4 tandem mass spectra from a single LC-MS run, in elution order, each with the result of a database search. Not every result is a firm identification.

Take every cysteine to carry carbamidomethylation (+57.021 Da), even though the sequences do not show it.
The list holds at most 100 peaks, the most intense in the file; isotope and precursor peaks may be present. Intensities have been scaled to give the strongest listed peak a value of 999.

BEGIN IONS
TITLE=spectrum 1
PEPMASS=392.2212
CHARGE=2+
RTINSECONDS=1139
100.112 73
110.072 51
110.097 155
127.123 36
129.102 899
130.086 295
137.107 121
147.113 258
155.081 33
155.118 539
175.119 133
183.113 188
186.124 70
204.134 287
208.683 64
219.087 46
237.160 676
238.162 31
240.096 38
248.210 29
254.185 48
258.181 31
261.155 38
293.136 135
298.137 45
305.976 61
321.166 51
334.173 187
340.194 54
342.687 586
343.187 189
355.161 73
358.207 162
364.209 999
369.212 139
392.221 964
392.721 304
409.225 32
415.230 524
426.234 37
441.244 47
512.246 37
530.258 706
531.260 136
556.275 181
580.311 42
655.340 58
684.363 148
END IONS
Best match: none found
Neutral mass: 782.428 Da

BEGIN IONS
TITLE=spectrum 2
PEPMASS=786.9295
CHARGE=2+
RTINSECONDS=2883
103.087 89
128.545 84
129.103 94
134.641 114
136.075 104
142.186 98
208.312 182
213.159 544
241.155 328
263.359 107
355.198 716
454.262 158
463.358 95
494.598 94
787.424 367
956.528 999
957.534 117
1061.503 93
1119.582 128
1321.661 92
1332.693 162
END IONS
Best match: [Delta:H(2)C(2)]-TINVYPNFRPTPK
Estimated probability: 30%
Also possible: other, probability 70%
Neutral mass: 1571.844 Da
Assignments:
- 956.528: y8
- 355.198: b3
- 213.159: a2
- 241.155: b2
- 1332.693: y11
- 454.262: b4
- 1119.582: y9
- 957.534: y8 isotope
- 136.075: imm(Y)
- 129.103: y1-H2O

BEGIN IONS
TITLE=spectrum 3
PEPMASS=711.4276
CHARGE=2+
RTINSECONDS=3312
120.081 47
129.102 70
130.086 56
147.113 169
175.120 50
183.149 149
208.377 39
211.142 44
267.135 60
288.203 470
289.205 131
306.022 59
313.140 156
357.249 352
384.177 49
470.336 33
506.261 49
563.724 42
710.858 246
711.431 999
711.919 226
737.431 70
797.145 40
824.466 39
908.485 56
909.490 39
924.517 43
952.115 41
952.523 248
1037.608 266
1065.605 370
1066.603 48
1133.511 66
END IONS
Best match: [Delta:H(2)C(2)]-RAQEILSQLPIK
Estimated probability: 25%
Also possible: other, probability 75%
Neutral mass: 1420.841 Da
Assignments:
- 711.431: precursor²⁺
- 1065.605: b9
- 357.249: y3
- 1037.608: a9
- 952.523: b8
- 147.113: y1
- 129.102: y1-H2O
- 737.431: b6
- 130.086: y1-NH3
- 1066.603: b9 isotope
- 824.466: b7
- 470.336: y4

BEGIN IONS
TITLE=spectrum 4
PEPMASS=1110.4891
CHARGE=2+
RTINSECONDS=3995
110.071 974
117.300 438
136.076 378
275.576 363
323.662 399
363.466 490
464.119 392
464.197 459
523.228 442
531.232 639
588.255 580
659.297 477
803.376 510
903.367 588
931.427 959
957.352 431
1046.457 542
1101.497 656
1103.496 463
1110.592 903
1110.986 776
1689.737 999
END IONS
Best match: [Acetyl]-FFGHGAEDSLADQAANEWGR
Estimated probability: 35%
Also possible: other, probability 65%
Neutral mass: 2218.964 Da
Assignments:
- 1689.737: y16
- 110.071: imm(H)
- 931.427: y8
- 1101.497: precursor-H2O²⁺
- 531.232: b4
- 903.367: b8
- 588.255: b5
- 1046.457: y9
- 803.376: y7
- 659.297: b6

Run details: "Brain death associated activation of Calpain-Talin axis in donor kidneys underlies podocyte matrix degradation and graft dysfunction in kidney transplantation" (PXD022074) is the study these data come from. Material from Homo sapiens was analysed. Sample details: run type: fraction series; material: kidney cortex biopsy, pooled; fraction: gel slice 23. The peptides come from proteins digested with trypsin. Note that the instrument was Q Exactive HF.